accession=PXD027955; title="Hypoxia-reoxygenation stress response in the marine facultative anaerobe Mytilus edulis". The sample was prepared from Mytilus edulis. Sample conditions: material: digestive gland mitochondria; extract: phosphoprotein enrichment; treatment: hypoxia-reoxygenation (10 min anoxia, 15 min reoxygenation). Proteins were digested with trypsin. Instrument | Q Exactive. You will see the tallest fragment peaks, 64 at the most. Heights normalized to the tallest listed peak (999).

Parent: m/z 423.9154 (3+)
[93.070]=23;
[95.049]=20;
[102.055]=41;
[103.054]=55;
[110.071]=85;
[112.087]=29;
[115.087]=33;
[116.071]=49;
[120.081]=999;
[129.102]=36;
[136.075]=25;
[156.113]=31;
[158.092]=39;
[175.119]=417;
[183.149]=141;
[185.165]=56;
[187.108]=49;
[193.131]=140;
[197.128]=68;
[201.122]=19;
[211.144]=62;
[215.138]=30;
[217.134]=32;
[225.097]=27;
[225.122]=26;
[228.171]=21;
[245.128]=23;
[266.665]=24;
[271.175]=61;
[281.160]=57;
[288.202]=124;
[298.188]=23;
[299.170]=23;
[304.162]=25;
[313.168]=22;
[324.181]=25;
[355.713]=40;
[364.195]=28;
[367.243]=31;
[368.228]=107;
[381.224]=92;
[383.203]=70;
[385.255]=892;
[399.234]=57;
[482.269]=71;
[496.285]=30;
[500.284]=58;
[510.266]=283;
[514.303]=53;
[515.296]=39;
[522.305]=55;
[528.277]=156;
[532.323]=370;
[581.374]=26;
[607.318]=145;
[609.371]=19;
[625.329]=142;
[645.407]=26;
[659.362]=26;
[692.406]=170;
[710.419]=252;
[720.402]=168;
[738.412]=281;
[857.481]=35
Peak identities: 175.12 (y1) | 288.20 (y2) | 385.26 (y3) | 193.13 (y3++) | 532.32 (y4) | 266.67 (y4++) | 645.41 (y5) | 514.30 (y8++) | 399.23 (b3) | 528.28 (b4) | 625.33 (b5) | 313.17 (b5++) | 738.41 (b6) | 158.09 (y1-NH3) | 271.18 (y2-NH3) | 367.24 (y3-H2O) | 368.23 (y3-NH3) | 515.30 (y4-NH3) | 225.12 (b2-H2O) | 381.22 (b3-H2O) | 510.27 (b4-H2O) | 607.32 (b5-H2O) | 304.16 (b5-H2O++) | 720.40 (b6-H2O) | 102.06 (a1) | 215.14 (a2) | 500.28 (a4) | 710.42 (a6) | 183.15 (PL-CO internal) | 211.14 (PL internal) | 217.13 (FP-CO internal) | 245.13 (FP internal) | 383.20 (REP internal) | 496.29 (LREP internal) | 112.09 (imm. R-NH3) | 120.08 (imm. F)
Rank 1: ELREPLFPLR (prob. 99%)
Monoisotopic mass: 1268.7241 Da; Precursor error: +0.2 ppm; Matched intensity: 82%; Bond coverage: 8 of 9; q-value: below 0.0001; Protein: SRGAP (MEDL_34433, A0A8S3SLG4); Species: Mytilus edulis; Precursor neutral mass: 1268.724 Da; Order taken from the database: E1-L2